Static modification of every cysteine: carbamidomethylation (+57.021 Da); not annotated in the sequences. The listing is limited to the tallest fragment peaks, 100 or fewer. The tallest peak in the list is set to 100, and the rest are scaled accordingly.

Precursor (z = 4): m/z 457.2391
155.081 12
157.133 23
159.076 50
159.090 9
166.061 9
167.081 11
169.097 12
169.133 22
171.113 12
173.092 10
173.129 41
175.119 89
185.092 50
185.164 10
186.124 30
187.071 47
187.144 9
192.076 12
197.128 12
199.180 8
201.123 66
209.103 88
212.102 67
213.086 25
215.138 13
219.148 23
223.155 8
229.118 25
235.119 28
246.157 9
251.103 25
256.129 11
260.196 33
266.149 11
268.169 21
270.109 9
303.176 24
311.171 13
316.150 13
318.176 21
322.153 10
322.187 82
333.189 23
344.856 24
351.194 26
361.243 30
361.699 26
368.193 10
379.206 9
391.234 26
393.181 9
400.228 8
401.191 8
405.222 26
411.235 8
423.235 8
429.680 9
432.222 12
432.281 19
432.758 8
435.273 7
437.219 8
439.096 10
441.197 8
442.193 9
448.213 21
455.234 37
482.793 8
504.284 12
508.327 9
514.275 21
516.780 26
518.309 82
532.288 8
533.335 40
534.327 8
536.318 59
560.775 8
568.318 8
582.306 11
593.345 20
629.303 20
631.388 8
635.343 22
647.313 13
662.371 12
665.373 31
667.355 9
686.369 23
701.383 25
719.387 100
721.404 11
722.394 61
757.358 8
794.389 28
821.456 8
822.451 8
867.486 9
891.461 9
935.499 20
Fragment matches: 318.176 is y3; 455.234 is y4; 568.318 is y5; 665.373 is y6; 333.189 is y6 2+; 722.394 is y7; 361.699 is y7 2+; 821.456 is y8; 411.235 is y8 2+; 935.499 is y9; 516.780 is y10 2+; 344.856 is y10 3+; 213.086 is b2; 647.313 is b6; 794.389 is b7; 629.303 is b6-H2O; 437.219 is b8-H2O 2+; 185.092 is a2; 311.171 is internal PNV; 322.153 is internal PHS; 368.193 is internal PNVG; 405.222 is internal GPIH; 532.288 is internal PPHSI; 582.306 is internal PHSIF
Top hit: DPPHSIFPNVGPIHGNK, probability 99%
PTMs: none
Formula: C83H124N24O23
Precursor mass error: +0.1 ppm
Share of listed intensity explained: 23%
Backbone bonds with an ion: 10 of 16
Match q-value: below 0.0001
Source protein: Glucose-6-phosphate 1-dehydrogenase (zwf-2, Q5LP19)
Protein positions: 346-362
Probably co-isolated: AHLLTIGETATIK, charge 3, m/z 456.60; its peaks: 209.103 is b2; 260.196 is y2; 322.187 is b3; 361.243 is y3; 432.281 is y4; 435.273 is b4; 536.318 is b5; 662.371 is y6; 719.387 is y7

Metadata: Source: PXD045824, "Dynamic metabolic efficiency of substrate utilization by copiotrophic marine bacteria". Species in the dataset: Alteromonas macleodii and Ruegeria pomeroyi DSS-3. Two copiotrophic marine bacteria, Ruegeria pomeroyi DSS-3 and Alteromonas macleodii MIT1002, were grown in batch culture on glucose, acetate, or both at equal carbon equivalents. Growth, uptake, respiration and gene and protein expression were followed through the growth cycle to understand determinants of bacterial growth and carbon use efficiency. Proteomes of biological triplicates were measured by label-free LC-MS/MS. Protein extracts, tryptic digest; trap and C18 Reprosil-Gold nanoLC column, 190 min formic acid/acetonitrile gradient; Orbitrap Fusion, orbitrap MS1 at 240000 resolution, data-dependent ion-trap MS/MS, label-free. Sample conditions: strain: DSS-3; material: cells; medium: acetate. The enzyme used for digestion was trypsin. Spectra were acquired on Orbitrap Fusion.